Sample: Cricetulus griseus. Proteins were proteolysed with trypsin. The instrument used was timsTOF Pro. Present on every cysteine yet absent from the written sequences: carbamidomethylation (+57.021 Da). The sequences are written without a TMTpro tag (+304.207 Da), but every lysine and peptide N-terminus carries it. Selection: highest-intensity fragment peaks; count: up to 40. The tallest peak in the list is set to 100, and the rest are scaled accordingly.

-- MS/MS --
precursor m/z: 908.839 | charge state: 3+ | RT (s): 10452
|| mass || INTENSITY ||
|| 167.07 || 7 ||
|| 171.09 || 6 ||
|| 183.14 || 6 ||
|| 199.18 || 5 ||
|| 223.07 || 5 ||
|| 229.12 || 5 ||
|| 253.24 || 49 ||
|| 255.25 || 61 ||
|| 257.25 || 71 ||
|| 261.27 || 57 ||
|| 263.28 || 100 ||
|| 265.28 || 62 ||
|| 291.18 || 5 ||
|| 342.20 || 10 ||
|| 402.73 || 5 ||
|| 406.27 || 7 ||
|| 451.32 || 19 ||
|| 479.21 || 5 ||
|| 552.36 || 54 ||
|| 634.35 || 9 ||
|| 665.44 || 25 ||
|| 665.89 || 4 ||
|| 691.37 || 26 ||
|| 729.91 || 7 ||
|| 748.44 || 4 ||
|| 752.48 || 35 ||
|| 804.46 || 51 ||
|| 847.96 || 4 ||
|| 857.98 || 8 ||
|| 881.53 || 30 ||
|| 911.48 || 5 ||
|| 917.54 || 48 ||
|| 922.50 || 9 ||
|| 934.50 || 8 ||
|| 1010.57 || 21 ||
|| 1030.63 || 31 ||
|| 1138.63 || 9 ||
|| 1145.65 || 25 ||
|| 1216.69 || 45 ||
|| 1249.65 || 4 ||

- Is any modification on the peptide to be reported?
  None.

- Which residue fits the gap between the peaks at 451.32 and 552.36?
  gap=101.04; residue=threonine (T); residue mass=101.05

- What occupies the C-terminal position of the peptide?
  K, lysine.

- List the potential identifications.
  TPMGIILDALEQQEESITK (confidence 99%)

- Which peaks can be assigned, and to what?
  y1 (451.32), y2 (552.36), y4 (752.48), y5 (881.53), y6 (1010.57), y7 (1138.63), b3 (634.35), b4 (691.37), b5 (804.46), b6 (917.54), b7 (1030.63), b8 (1145.65), b9 (1216.69), int. LD (229.12)

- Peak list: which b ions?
  b3, b4, b5, b6, b7, b8 and b9.